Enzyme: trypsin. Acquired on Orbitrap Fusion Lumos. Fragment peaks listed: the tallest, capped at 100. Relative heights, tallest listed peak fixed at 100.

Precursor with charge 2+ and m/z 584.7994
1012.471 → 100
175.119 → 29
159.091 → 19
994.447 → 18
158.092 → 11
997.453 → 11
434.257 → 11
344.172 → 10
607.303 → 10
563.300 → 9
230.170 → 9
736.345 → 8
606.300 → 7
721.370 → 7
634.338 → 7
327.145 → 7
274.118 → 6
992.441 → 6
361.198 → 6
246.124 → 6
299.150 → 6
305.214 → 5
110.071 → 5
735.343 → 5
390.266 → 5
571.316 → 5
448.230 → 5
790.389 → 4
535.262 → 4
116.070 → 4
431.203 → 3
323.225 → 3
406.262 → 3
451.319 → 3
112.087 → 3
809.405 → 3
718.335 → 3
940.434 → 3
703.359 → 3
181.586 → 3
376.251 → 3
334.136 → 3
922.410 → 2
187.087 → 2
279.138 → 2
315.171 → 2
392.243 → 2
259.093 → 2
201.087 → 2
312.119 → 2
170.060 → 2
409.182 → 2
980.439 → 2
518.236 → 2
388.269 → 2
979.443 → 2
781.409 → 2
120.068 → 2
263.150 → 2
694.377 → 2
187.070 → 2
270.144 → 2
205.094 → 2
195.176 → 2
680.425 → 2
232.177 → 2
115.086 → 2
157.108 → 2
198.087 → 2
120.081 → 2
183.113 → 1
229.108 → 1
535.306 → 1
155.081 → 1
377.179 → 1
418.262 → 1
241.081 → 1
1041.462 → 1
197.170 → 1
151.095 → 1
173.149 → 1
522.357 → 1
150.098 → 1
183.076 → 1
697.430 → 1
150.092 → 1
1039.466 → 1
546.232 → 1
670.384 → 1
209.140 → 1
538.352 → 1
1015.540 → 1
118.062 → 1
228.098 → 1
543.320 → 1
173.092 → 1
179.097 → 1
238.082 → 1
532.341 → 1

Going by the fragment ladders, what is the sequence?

Charge 2+ and m/z 584.7994 put the neutral mass of the precursor at 1167.584 Da.

y series (read from the C-terminus; start 19.018, water plus a proton):
y1 175.119: +156.101 = R
y2 361.198: +186.079 = W
y3 448.230: +87.032 = S
y4 535.262: +87.032 = S
y5 606.300: +71.038 = A
y6 735.343: +129.043 = E
What remains between the final y ion and the whole peptide (MH+)? 433.25 = E with the terminal +304.21

Starting from a proton (1.007), the b series reads from the N-terminus:
b1 434.257: +433.250 = E with the terminal +304.21
b2 563.300: +129.043 = E
b3 634.338: +71.038 = A
b4 721.370: +87.032 = S
Remainder from the last b ion to MH+ minus water: 429.21 = a stretch that the mass alone does not identify

Result: (+304.21)-EEASSWR, 1167.584 Da (calculated).

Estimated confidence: 0.99
Annotated peaks: Imm-R-NH3 = 112.09; y1-H2O = 157.11; y1-NH3 = 158.09; Imm-W = 159.09; y1 = 175.12; tag ion = 305.21; y2-NH3 = 344.17; y2 = 361.20; a1 = 406.26; y3-NH3 = 431.20; b1 = 434.26; y3 = 448.23; y4-NH3 = 518.24; y4 = 535.26; a2 = 535.31; b2 = 563.30; y5 = 606.30; b3 = 634.34; b4-H2O = 703.36; b4 = 721.37; y6 = 735.34; b5-H2O = 790.39